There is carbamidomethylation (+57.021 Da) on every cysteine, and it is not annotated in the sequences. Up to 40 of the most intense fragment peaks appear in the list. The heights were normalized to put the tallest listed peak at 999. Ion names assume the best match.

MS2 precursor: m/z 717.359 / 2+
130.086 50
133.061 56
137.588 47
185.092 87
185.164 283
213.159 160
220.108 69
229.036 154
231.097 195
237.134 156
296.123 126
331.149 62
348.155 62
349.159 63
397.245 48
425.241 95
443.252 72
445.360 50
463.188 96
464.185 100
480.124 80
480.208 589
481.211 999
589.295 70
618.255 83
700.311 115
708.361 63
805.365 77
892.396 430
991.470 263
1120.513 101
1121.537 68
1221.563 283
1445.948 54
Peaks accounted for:
- 589.295: y5
- 805.365: y7
- 892.396: y8
- 991.470: y9
- 1120.513: y10
- 1221.563: y11
- 213.159: b2
- 443.252: b4
- 130.086: y1-NH3
- 425.241: b4-H2O
- 185.164: a2
- 708.361: prec-H2O++
Peptide candidates:
- VLTEVSSENEAQK, 99%
Modified residues: none
Chemical formula: C59H100N16O25
Calculated monoisotopic mass: 1432.7046 Da
Matched intensity: 37%
Cleavages seen: 6 of 12
Observed mass: 1432.703 Da
Stretches of unproven order: V1-L2, S7-E8, N9-K13

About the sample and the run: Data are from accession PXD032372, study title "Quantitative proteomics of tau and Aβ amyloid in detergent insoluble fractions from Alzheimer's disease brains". In terms of species, the sample is from Homo sapiens. Experimental condition: material: frontal cortex; clinical group: Alzheimer's disease. For digestion, trypsin was used. These are HCD spectra acquired on Orbitrap Eclipse.